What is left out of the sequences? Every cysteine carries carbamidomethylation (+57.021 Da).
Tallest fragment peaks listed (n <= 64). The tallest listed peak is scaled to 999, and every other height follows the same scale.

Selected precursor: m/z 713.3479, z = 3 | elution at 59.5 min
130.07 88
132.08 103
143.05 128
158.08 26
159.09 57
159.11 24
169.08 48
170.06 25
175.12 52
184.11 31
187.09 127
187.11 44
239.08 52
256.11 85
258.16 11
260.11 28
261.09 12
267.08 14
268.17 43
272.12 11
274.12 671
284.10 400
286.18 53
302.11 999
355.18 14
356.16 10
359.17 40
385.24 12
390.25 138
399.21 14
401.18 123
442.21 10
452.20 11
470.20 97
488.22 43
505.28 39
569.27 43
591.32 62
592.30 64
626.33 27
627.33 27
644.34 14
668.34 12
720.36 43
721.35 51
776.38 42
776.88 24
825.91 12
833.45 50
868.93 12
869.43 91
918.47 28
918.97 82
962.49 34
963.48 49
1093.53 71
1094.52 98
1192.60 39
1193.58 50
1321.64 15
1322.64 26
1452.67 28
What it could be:
  DWVSVVMQ(+0.98)VMELESNSKR, moderate, 70%
  DWVSVVMQVMELESN(+0.98)SKR, very weak, 25%
Species: Homo sapiens
Interpreted peaks, assuming the first:
302.11  b_2
274.12  a_2
284.10  b_2-H2O
390.25  y_3
401.18  b_3
470.20  b_4-H2O
869.43  y_15 2+
918.97  y_16 2+
1093.53  y_9
591.32  y_5
159.09  W immonium
286.18  VSV internal
175.12  y_1
833.45  y_7
187.11  VS internal
488.22  b_4
569.27  b_5-H2O
720.36  y_6
268.17  VSV-H2O internal
776.38  y_13 2+
1192.60  y_10
962.49  y_8
159.11  VS-CO internal
1321.64  y_11
385.24  VSVV internal
825.91  y_14 2+
261.09  MQ(+0.98) internal
668.34  b_6-H2O

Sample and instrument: Species of origin: Homo sapiens. Proteins were subjected to digestion with trypsin. Spectra were acquired by HCD fragmentation.